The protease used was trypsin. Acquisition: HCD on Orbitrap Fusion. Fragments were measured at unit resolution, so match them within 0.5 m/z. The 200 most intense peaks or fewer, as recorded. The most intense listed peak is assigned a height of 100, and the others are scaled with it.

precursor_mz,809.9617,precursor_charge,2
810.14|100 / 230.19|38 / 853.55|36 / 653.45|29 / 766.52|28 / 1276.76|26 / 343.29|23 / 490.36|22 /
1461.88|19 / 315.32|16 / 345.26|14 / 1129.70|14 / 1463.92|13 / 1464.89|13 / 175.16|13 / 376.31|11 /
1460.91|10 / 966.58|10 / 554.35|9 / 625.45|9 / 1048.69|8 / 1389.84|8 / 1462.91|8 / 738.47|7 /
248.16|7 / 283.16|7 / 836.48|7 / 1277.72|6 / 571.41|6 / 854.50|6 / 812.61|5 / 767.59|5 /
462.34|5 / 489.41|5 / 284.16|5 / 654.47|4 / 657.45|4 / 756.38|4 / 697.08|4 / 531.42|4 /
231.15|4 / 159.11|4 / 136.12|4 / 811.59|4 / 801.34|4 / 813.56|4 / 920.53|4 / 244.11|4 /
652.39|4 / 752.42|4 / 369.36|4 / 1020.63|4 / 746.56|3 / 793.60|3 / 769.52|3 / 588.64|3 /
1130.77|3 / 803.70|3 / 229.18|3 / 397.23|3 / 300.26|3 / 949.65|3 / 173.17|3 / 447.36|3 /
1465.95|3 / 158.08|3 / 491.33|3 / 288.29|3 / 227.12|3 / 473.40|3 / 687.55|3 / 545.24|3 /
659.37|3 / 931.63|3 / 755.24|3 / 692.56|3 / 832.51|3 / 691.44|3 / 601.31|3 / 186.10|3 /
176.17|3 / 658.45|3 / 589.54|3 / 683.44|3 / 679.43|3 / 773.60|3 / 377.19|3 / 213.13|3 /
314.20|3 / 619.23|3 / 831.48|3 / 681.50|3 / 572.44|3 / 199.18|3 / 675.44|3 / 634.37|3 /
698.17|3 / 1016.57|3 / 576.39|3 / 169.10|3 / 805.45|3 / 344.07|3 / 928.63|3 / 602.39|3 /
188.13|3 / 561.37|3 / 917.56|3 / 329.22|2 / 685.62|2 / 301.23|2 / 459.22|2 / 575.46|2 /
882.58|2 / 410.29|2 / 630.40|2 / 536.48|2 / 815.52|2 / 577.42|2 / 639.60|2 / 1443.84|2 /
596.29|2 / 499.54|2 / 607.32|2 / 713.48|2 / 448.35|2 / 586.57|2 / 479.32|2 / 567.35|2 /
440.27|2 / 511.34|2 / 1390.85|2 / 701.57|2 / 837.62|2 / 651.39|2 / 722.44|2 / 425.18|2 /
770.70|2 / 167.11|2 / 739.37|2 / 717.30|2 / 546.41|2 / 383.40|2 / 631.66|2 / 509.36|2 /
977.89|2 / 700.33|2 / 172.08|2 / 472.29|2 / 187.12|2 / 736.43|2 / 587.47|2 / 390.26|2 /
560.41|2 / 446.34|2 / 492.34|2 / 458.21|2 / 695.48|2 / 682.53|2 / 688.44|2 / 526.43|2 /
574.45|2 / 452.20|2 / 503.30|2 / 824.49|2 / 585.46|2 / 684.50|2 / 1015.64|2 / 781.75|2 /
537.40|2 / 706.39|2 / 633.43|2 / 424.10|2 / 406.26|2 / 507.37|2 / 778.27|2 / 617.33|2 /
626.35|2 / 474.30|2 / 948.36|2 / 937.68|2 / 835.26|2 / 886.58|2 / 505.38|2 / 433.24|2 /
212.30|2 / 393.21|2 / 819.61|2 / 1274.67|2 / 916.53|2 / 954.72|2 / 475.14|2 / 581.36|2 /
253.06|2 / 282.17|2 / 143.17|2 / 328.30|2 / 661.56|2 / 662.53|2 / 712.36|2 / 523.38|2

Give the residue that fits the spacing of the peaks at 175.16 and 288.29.
The peaks are 113.13 apart, matching leucine or isoleucine (L/I) with residue mass 113.08.

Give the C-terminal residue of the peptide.
R = arginine.

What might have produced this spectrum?
[+229.1629]-LFYLPGQPEGIR, almost certain

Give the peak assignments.
Imm-Y at 136.12, y1 at 175.16, y2 at 288.29, a1 at 315.32, b1 at 343.29, y3 at 345.26, a2 at 462.34, b2-H2O at 472.29, b2 at 490.36, b2 iso1 at 491.33, y5-NH3 at 554.35, y5 at 571.41, y5 iso1 at 572.44, a3 at 625.45, b3 at 653.45, b3 iso1 at 654.47, y7 at 756.38, b4 at 766.52, b4 iso1 at 767.59, y8-NH3 at 836.48, y8-NH3 iso1 at 837.62, y8 at 853.55, y8 iso1 at 854.50, b6 at 920.53, y9 at 966.58, a7 at 1020.63, b7 at 1048.69, y10 at 1129.70, y10 iso1 at 1130.77, b9 at 1274.67, y11 at 1276.76, y11 iso1 at 1277.72

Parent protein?
CD166 antigen (ALCAM, Q13740), residues 282 to 293.

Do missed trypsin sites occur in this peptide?
Zero.

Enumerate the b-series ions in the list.
b1, b2, b3, b4, b6, b7 and b9.

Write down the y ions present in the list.
y1, y2, y3, y5, y7, y8, y9, y10 and y11.